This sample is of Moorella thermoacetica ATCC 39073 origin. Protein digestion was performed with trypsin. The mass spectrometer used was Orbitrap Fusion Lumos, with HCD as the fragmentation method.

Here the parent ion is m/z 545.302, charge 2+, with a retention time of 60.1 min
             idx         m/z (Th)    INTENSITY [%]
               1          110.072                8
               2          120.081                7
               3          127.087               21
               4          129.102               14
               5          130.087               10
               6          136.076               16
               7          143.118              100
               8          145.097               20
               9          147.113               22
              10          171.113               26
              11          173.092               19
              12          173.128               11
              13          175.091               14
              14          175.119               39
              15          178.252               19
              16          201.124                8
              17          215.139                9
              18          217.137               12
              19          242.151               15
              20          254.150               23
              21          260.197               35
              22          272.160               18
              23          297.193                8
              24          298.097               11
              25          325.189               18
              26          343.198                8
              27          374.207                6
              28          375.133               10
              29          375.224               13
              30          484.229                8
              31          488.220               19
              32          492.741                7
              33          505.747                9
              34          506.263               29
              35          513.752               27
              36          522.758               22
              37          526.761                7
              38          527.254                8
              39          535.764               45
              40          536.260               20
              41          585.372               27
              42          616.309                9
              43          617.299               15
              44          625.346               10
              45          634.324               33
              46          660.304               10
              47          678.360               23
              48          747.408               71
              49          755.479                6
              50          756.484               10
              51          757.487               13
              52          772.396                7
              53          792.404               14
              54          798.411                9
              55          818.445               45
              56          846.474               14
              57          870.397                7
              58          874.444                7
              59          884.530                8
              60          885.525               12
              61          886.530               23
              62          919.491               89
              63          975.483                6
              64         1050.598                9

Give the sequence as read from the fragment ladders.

The precursor ion at m/z 545.302 carries charge 2+, so its neutral mass is 1088.589 Da.

Reading the y ions from the C-terminus, with water plus a proton (19.018) as the start:
y1 147.113: +128.095 = K
y2 260.197: +113.084 = L/I
y3 375.224: +115.027 = D
y4 506.263: +131.039 = M
y5 634.324: +128.061 = Q
y6 747.408: +113.084 = L/I
y7 818.445: +71.037 = A
y8 919.491: +101.046 = T
Going from the last y ion to the whole peptide (MH+): 170.11 = possibly A + V, or G + L/I (order not shown)

We read the b series from the N-terminus, starting from a proton (1.007):
b2 171.113: +170.106 = possibly A + V, or G + L/I (order not shown)
b3 272.160: +101.047 = T
b4 343.198: +71.038 = A

Combined: (170.106 Da)TALQMDLK. These steps give only the mass of each gap. Any L could be I.

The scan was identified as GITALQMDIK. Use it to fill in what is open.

The gap of 170.106 is GI, calculated 170.106.
Its calculated mass is 1088.590 Da, and the precursor gives 1088.589.

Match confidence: 0.99
Peaks accounted for:
129.10: y1-H2O
130.09: y1-NH3
143.12: a2
145.10: internal-TA-CO
147.11: y1
171.11: b2
173.09: internal-TA
215.14: internal-IT
242.15: internal-LQ
254.15: b3-H2O
260.20: y2
272.16: b3
325.19: b4-H2O
343.20: b4
374.21: y6^2
375.13: internal-QMD
375.22: y3
488.22: internal-LQMD
506.26: y4
616.31: y5-H2O
617.30: y5-NH3
634.32: y5
747.41: y6
818.45: y7
919.49: y8